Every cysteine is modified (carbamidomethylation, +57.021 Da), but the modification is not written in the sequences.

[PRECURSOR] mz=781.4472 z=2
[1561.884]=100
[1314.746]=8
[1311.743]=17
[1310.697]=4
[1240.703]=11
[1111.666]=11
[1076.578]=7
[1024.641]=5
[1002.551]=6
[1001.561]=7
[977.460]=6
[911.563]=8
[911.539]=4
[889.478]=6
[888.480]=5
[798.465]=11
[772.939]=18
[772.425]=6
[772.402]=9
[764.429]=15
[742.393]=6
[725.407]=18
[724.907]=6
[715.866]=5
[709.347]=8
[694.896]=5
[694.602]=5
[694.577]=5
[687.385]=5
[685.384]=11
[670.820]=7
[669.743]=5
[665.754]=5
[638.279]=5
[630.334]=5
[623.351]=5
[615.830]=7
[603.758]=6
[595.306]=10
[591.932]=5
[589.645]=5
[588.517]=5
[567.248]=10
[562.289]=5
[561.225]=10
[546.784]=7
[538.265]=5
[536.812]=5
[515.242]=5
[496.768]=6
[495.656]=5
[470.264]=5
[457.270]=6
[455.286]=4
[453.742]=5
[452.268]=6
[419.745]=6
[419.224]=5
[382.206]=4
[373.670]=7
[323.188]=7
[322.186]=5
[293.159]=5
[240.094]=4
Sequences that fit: {"IHAESLLLDLPAAAK": "near certain, 99%"}
Modifications: none
Molecular formula: C71H120N18O21
Mass error: -4.9 ppm
Bonds covered: 10 of 14
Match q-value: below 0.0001
Taxon: Bos taurus
Precursor neutral mass: 1560.880 Da
Stretches of unproven order: P11-K15
Matched peaks: 1561.884 -> p, 772.939 -> p-NH3²⁺, 1311.743 -> y13, 764.429 -> b7, 798.465 -> y8, 685.384 -> y7, 1111.666 -> y11, 1240.703 -> y12, 911.563 -> y9, 496.768 -> b9²⁺, 457.270 -> y5, 724.907 -> y14²⁺, 1024.641 -> y10, 322.186 -> b3, 538.265 -> b5, 455.286 -> internal LLLD

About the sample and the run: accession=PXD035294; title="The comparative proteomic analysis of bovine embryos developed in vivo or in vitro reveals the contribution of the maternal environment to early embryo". The sample was obtained from Bos taurus. Recorded for this sample: material: pool of 4 embryos; time: 4-6 cell stage. Proteins were digested with trypsin. The experiment used timsTOF as its mass spectrometer.